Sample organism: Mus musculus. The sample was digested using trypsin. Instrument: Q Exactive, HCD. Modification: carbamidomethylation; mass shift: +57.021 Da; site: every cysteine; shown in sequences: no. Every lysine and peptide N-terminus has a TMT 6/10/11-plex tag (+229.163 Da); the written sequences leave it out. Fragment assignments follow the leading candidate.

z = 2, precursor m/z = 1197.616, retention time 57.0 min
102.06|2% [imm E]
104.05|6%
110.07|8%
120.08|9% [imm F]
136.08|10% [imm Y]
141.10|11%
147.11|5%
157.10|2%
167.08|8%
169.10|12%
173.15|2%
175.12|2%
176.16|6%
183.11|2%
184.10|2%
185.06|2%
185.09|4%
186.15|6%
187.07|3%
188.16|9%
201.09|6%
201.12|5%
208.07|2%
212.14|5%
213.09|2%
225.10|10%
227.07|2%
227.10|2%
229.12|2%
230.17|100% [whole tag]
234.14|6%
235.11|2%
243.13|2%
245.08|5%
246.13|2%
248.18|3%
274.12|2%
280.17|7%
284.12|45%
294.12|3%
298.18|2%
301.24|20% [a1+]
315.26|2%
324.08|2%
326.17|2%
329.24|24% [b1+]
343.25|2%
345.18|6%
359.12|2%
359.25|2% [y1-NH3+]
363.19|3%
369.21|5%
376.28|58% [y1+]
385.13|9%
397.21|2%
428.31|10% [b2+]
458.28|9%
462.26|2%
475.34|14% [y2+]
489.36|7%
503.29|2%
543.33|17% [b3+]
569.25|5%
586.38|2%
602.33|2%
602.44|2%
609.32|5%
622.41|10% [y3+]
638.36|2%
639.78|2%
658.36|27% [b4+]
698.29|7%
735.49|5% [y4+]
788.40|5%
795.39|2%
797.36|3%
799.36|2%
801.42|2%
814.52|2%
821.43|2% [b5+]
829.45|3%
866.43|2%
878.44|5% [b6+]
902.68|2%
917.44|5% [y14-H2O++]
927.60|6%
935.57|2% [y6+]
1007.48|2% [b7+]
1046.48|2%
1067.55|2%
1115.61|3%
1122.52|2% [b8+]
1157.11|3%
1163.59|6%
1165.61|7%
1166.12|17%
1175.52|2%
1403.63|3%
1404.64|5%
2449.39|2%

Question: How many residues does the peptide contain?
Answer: Number of residues: 17.

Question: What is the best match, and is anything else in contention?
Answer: VVN(+0.98)DYGEDSSYAELFVK
Certainty: 0.99

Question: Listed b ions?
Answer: b1, b2, b3, b4, b5, b6, b7 and b8.